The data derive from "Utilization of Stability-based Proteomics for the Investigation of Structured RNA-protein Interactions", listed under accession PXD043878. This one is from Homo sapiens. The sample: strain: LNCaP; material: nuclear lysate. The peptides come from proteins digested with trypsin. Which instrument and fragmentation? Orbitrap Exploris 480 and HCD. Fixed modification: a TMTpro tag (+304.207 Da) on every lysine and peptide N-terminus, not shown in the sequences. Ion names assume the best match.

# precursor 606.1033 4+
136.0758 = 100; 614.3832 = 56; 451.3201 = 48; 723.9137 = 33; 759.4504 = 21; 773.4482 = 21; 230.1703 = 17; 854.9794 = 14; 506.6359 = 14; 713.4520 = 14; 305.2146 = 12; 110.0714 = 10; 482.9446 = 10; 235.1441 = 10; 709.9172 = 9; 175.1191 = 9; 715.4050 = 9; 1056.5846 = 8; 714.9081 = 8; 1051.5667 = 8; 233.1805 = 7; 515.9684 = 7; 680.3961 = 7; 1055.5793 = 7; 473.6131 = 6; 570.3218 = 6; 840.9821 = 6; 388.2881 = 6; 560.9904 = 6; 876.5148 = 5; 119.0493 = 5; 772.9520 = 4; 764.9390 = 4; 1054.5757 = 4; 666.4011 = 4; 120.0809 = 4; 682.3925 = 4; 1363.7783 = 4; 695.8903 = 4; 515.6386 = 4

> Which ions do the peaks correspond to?
451.32 y1; 614.38 y2; 713.45 y3; 876.51 y4; 680.40 b6^2+; 723.91 b7^2+; 482.94 b7^3+; 773.45 b8^2+; 515.97 b8^3+; 854.98 b9^2+; 570.32 b9^3+; 714.91 b7-H2O^2+; 715.41 b7-NH3^2+; 764.94 b8-NH3^2+; 136.08 Y immonium; 305.21 cleaved tag

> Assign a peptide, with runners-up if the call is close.
SRKESYSVYVYK, probability 0.99